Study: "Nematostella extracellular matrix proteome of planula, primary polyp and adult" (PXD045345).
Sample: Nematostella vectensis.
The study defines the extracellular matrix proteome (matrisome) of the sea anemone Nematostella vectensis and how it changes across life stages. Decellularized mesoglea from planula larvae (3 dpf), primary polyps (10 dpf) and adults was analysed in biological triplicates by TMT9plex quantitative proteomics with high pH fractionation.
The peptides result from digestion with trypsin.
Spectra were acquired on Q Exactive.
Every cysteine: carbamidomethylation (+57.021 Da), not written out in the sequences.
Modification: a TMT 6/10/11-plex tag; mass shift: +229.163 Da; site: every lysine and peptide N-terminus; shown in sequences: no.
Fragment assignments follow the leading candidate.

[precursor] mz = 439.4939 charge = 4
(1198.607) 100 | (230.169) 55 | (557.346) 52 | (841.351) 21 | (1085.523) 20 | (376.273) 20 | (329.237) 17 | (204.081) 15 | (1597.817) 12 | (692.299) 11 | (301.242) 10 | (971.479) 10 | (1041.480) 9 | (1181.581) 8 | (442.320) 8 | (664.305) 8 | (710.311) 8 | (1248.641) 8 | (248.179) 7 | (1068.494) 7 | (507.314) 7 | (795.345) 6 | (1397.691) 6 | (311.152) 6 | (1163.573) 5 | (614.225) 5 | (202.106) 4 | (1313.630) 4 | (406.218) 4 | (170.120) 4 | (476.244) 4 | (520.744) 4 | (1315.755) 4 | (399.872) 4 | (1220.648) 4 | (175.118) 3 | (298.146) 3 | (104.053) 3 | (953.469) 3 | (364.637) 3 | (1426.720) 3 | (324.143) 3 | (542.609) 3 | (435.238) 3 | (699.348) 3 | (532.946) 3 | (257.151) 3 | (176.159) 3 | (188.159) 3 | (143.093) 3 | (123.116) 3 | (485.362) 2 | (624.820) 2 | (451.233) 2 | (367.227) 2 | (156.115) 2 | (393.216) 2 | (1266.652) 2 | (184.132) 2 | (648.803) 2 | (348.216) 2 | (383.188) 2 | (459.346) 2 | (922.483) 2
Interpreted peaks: nothing assigned
Top hit: unassigned
Observed mass: 1753.946 Da